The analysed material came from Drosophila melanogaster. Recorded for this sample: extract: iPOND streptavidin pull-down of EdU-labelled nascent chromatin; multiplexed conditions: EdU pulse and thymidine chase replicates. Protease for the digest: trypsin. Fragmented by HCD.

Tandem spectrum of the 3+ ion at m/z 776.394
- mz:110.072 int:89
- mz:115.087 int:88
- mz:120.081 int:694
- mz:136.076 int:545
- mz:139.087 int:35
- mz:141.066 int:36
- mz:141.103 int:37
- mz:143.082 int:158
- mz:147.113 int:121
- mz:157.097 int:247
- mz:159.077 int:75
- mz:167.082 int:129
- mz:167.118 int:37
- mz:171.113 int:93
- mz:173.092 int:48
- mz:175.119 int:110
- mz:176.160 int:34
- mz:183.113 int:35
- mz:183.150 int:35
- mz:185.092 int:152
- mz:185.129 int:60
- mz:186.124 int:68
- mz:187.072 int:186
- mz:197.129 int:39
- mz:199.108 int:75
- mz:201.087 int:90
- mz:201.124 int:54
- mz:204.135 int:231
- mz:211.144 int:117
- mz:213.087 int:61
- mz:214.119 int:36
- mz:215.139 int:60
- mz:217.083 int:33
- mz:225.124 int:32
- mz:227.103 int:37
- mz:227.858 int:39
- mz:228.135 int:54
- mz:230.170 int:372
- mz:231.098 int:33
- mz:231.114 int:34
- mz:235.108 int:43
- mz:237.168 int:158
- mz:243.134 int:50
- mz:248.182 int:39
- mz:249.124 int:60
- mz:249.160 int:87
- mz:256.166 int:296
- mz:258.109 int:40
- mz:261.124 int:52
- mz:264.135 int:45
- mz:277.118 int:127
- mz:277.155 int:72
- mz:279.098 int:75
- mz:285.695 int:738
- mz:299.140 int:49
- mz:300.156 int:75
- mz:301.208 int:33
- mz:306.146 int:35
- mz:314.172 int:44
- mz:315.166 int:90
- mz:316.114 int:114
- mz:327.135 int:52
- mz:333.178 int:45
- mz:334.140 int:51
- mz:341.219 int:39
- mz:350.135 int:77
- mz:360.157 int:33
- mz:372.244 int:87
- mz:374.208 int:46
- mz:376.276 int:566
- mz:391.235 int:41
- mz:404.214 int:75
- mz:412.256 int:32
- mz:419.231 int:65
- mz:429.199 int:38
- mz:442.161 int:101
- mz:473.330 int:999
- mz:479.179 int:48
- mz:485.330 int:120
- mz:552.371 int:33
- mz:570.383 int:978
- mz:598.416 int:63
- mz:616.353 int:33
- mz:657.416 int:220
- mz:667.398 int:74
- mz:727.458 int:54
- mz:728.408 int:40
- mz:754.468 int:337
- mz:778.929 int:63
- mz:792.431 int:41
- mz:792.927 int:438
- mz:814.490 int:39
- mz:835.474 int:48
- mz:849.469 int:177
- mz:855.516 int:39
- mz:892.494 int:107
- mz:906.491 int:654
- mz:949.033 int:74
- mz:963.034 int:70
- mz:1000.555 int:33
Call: AALYYDAELGEFETPSPPK[+229.1629] (99%)
Modifications: a TMT 6/10/11-plex tag on K19
Chemical formula: C105[13C]4H160N21[15N]O34
Theoretical neutral mass: 2326.1572 Da
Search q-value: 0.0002
Neutral mass: 2326.160 Da
Explained peaks:
  376.28 y1
  473.33 y2
  237.17 y2^2+
  570.38 y3
  285.70 y3^2+
  657.42 y4
  754.47 y5
  855.52 y6
  143.08 b2
  256.17 b3
  419.23 b4
  552.37 y3-18
  115.09 a2
  391.24 a4
  157.10 int(PS-28)
  159.08 int(DA-28)
  167.08 int(PS-18)
  171.11 int(LG)
  173.09 int(AE-28)
  185.09 int(PS)
  185.13 int(AL)
  187.07 int(DA)
  199.11 int(TP)
  201.09 int(AE)
  213.09 int(ET-18)
  215.14 int(EL-28)
  225.12 int(EL-18)
  231.10 int(ET)
  243.13 int(EL)
  249.12 int(EF-28)
  249.16 int(LY-28)
  277.12 int(EF)
  277.16 int(LY)
  279.10 int(YD)
  299.14 int(YY-28)
  300.16 int(ELG)
  314.17 int(AEL)
  316.11 int(DAE)
  327.14 int(YY)
  334.14 int(GEF)
  350.14 int(YDA)
  429.20 int(DAEL)
  442.16 int(YYD)
  479.18 int(YDAE)
  120.08 Imm-F
  136.08 Imm-Y
  230.17 intact tag